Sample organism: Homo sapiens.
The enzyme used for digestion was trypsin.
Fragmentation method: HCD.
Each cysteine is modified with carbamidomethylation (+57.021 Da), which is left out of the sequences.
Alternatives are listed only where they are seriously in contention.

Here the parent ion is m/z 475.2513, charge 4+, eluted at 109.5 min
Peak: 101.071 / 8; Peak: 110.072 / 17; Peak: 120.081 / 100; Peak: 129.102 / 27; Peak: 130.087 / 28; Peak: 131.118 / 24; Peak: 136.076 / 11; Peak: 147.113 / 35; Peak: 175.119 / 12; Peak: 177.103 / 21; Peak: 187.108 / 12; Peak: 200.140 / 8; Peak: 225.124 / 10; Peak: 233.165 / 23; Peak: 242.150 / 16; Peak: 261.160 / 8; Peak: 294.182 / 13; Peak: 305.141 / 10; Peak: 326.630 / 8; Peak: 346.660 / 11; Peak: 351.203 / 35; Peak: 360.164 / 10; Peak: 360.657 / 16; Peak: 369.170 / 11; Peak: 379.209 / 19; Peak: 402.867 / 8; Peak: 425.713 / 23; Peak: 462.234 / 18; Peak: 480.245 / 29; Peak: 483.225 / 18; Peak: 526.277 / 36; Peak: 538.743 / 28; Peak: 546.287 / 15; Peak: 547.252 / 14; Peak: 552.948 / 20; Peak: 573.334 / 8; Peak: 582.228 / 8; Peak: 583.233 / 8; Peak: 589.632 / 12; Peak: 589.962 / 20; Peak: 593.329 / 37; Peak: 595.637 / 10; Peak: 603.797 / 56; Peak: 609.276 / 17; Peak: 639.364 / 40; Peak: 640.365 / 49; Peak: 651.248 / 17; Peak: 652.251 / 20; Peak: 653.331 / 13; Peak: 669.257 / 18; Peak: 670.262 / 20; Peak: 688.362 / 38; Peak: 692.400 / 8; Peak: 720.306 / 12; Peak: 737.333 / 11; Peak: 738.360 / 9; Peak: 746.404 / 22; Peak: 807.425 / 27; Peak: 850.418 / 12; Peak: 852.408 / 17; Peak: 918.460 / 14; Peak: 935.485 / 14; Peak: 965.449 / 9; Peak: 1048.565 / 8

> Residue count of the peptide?
It contains 16 residues.

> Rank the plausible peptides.
1. LQAERN(deam)HLQDVLEGFK (confidence 98%)

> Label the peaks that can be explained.
101.071 (immonium Q), 110.072 (immonium H), 120.081 (immonium F), 129.102 (y1-H2O), 130.087 (y1-NH3), 147.113 (y1), 225.124 (b2-NH3), 242.150 (b2), 294.182 (y2), 351.203 (y3), 402.867 (b10+++), 425.713 (b7++), 462.234 (y4-H2O), 480.245 (y4), 546.287 (b9++), 552.948 (y14+++), 593.329 (y5), 595.637 (y15+++), 603.797 (b10++), 653.331 (b11++), 692.400 (y6), 807.425 (y7), 850.418 (b7), 918.460 (y8-NH3), 935.485 (y8), 1048.565 (y9)
Further peaks fit a co-eluting peptide: HNESNSILFFGR (3+), giving 175.119 (y1), 379.209 (y3), 526.277 (y4), 582.228 (b5), 639.364 (y5), 669.257 (b6)